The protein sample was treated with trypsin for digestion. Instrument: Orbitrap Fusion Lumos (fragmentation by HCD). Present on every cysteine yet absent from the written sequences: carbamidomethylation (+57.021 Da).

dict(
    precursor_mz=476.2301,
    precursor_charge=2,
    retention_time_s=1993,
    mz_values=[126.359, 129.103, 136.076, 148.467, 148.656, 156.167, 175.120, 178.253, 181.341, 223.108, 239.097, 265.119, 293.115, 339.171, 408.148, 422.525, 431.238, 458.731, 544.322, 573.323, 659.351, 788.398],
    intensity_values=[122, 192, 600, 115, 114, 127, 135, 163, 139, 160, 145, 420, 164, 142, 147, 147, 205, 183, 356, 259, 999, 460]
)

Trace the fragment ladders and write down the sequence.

The precursor sits at m/z 476.2301 with charge 2+, so the neutral mass is 950.446 Da.

y-ion series, C-terminus onward, starting at 19.018 (water plus a proton):
y1 175.120: +156.102 = R
y3 431.238: +256.118 = a gap consistent with Q + Q
y4 544.322: +113.084 = L/I
y5 659.351: +115.029 = D
y6 788.398: +129.047 = E
From the final y ion to the whole peptide (MH+): 163.05 = Y

From these steps alone: YEDL<gap 256.118>R. L is written for L/I.

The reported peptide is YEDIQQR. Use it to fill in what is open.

256.118: QQ, 256.117 by calculation
Its calculated mass is 950.446 Da, and the precursor gives 950.446.

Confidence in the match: confident
Ions assigned:
y1: 175.120
y3: 431.238
y4: 544.322
y5: 659.351
y6: 788.398
b2: 293.115
a2: 265.119
immonium Y: 136.076